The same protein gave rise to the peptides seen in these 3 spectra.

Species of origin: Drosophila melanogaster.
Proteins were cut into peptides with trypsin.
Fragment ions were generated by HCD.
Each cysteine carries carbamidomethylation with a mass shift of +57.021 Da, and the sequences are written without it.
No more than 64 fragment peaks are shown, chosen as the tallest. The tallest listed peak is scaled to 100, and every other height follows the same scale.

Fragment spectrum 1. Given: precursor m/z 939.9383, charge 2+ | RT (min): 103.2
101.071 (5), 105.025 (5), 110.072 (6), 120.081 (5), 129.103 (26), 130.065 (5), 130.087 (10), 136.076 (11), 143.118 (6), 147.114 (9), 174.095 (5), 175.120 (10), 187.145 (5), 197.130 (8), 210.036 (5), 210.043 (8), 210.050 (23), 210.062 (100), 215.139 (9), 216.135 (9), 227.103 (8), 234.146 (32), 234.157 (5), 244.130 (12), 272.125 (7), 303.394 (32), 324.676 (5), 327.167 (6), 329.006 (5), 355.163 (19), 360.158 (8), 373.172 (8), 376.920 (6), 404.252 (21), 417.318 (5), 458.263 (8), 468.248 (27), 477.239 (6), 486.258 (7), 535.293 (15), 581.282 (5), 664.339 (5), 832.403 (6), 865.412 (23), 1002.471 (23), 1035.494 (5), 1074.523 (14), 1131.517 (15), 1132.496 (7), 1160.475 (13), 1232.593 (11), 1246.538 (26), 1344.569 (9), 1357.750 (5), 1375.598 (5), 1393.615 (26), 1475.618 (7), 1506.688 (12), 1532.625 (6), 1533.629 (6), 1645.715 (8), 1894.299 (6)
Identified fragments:
110.07,imm(H)
120.08,imm(F)
129.10,y1-H2O
130.09,y1-NH3
147.11,y1
187.15,internal-TL-CO
197.13,internal-TL-H2O
215.14,internal-TL
216.14,y2-H2O
234.15,y2
244.13,a3
272.13,b3
355.16,b4-H2O
373.17,b4
404.25,y4
458.26,a5
468.25,b5-H2O
477.24,internal-TLFD
486.26,b5
535.29,y5
664.34,y6
865.41,y8
1002.47,y9
1131.52,y10
1246.54,y11
1344.57,b12
1375.60,y12-H2O
1393.62,y12
1475.62,b13
1506.69,y13
1532.63,b14
1533.63,b14 13C
1645.72,b15
What it could be:
#1 N[Deamidated]GVTLFDEHSNEMGISK (confidence 0.98)

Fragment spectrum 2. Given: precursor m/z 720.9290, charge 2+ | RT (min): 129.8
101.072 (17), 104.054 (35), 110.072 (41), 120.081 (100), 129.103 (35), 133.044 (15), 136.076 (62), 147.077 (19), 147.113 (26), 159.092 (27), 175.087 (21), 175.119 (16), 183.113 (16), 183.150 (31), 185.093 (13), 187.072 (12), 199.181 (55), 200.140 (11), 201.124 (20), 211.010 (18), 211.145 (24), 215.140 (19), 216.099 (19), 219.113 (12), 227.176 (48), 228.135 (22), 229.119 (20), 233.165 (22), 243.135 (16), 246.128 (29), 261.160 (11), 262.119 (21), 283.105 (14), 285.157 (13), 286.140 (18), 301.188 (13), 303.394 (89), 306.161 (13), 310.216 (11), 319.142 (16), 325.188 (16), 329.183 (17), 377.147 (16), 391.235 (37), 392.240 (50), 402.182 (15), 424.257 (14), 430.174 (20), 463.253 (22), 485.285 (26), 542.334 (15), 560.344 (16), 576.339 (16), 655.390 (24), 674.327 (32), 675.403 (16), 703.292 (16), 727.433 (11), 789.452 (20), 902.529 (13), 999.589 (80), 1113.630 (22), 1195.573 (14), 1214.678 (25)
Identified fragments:
129.10,y1-H2O
147.11,y1
199.18,a2
227.18,b2
310.22,b3-H2O
325.19,internal-NPL
329.18,internal-LTN
424.26,b4-H2O
463.25,y5
576.34,y6
675.40,y7
789.45,y8
902.53,y9
999.59,y10
1113.63,y11
1214.68,y12
What it could be:
#1 LLTNPLNVLASASK (confidence 0.99)

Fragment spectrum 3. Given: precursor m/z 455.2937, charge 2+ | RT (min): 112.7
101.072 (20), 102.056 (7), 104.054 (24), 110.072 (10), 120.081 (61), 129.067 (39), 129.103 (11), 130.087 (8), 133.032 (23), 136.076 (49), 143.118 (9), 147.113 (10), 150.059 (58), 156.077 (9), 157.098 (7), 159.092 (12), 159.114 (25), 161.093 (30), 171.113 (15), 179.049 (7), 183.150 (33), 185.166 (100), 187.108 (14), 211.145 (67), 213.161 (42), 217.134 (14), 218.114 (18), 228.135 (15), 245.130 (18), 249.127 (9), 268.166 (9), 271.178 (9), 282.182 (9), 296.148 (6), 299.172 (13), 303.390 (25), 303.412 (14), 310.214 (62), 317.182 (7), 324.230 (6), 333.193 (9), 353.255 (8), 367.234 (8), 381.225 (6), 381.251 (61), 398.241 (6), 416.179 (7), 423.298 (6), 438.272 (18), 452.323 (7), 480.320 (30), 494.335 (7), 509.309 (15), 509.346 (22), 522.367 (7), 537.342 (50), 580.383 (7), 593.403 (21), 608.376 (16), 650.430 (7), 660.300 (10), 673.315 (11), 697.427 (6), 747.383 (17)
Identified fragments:
161.09,y2
185.17,a2
213.16,b2
218.11,y3
228.14,internal-AVG
299.17,y4-H2O
310.21,b3
317.18,y4
381.25,internal-PLVA
423.30,b4
480.32,internal-PLVAV
522.37,b5
537.34,internal-PLVAVG
593.40,b6
697.43,y8
What it could be:
#1 LVPLVAVGAA (confidence 0.99)

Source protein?
Sideroflexin-1-3 (Sfxn1-3, Q9VN13).

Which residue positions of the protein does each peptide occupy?
LLTNPLNVLASASK (28-41), LVPLVAVGAA (178-187), NGVTLFDEHSNEMGISK (202-218).

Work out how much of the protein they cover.
covered=41; length=321 residues; coverage=13%